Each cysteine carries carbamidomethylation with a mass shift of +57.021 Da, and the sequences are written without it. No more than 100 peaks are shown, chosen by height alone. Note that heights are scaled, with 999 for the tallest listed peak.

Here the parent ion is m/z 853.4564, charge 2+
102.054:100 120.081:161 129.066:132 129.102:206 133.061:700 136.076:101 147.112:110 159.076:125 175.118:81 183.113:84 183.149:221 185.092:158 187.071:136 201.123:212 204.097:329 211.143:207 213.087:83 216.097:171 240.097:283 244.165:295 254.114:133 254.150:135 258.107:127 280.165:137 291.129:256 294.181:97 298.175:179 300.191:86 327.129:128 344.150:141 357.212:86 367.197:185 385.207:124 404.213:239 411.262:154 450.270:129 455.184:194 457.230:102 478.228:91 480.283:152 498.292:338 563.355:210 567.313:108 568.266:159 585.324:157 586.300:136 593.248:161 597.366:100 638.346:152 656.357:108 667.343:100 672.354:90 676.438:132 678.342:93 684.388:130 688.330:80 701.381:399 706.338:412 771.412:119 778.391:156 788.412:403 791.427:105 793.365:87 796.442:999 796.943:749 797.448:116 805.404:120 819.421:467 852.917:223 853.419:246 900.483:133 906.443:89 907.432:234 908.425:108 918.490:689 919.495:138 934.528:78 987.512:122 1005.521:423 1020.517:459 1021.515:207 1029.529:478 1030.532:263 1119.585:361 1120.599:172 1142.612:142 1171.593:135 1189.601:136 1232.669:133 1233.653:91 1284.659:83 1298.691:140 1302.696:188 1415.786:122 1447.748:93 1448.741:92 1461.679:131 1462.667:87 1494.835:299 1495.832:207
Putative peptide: FSKDDIIVSPSILSAN (prob. 99%)
Calculated monoisotopic mass: 1704.8934 Da; Matched intensity: 36%; Measured neutral mass: 1704.898 Da; Termini: one end was not made by the enzyme
Assigned peaks: y1 = 133.061; y2 = 204.097; y3 = 291.129; y4 = 404.213; y7 = 701.381; y8 = 788.412; b4 = 478.228; b6 = 706.338; b7 = 819.421; b8 = 918.490; b9 = 1005.521; b11 = 1189.601; b12 = 1302.696; y2-NH3 = 187.071; b6-H2O = 688.330; b8-H2O = 900.483; b9-H2O = 987.512; b11-H2O = 1171.593; b11-H2O^2+ = 586.300; a6 = 678.342; a7 = 791.427; internal PSI-H2O = 280.165; internal PSI = 298.175; internal IVS = 300.191; internal SPSI = 385.207; internal PSIL = 411.262; internal DDII = 457.230; internal PSILS = 498.292; immonium F = 120.081; b8 M+1 = 919.495

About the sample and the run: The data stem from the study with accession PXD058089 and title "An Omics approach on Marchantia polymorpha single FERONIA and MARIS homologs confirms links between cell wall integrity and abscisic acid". Organism of origin: Marchantia polymorpha. Experimental condition: run type: fraction series; material: thallus with rhizoids; pooled conditions: Tak-1, Tak-2, Mpfer-1, Mpmri-1; extract: strong cation exchange fractionation; fraction: SCX fraction 6. Proteolytic enzyme: trypsin. Recorded with HCD fragmentation (instrument: Q Exactive Plus).